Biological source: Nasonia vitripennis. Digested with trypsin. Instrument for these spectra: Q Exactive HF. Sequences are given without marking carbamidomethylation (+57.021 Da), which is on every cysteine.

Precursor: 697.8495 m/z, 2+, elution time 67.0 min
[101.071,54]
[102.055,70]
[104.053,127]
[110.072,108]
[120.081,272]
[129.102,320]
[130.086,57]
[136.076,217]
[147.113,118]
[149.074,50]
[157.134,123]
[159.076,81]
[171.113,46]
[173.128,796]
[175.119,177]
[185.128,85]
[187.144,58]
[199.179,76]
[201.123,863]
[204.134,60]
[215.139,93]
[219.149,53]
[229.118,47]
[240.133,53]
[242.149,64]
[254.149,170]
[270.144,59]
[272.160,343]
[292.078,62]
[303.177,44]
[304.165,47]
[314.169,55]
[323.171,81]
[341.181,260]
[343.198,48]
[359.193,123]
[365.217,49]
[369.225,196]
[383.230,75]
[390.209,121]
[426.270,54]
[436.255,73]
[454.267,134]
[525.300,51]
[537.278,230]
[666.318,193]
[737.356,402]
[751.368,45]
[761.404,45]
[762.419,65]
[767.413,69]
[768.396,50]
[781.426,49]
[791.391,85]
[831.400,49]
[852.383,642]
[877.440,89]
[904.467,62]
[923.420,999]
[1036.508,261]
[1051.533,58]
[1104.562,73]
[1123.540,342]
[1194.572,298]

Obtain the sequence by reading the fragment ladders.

The precursor, m/z 697.8495 with charge state 2+, has neutral mass 1393.684 Da.

y ladder as read from the C-terminus, with water plus a proton (19.018) as the base:
y1 175.119: +156.101 = R
y2 303.177: +128.058 = Q
y3 390.209: +87.032 = S
y4 537.278: +147.069 = F
y5 666.318: +129.040 = E
y6 737.356: +71.038 = A
y7 852.383: +115.027 = D
y8 923.420: +71.037 = A
y9 1036.508: +113.088 = L/I
y10 1123.540: +87.032 = S
y11 1194.572: +71.032 = A
MH+ - last y ion: 200.12 = a gap, perhaps L/I + S, or T + V

b ions, from the N-terminus, starting at a proton (1.007):
b2 201.123: +200.116 = a gap, perhaps L/I + S, or T + V
b3 272.160: +71.037 = A
b4 359.193: +87.033 = S

Reading, N- to C-terminus: [200.116]ASLADAEFSQR (unresolved stretches are given as masses). L = Leu or Ile.

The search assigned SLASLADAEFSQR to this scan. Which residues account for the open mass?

The gap of 200.116 is SL, calculated 200.116.
Its calculated mass is 1393.684 Da, and the precursor gives 1393.684.

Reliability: high, 99%
Ions assigned:
ion	m/z
y8	923.420
b2	201.123
a2	173.128
y7	852.383
y6	737.356
b3	272.160
y10	1123.540
y11	1194.572
imm(F)	120.081
y9	1036.508
b4-18	341.181
y4	537.278
y5	666.318
y1	175.119
b3-18	254.149
b5-18	454.267
LA-28 internal	157.134
b4	359.193
y3	390.209
LA internal	185.128
AS internal	159.076
imm(E)	102.055
imm(Q)	101.071
b6-18	525.300
ASLA internal	343.198
y2	303.177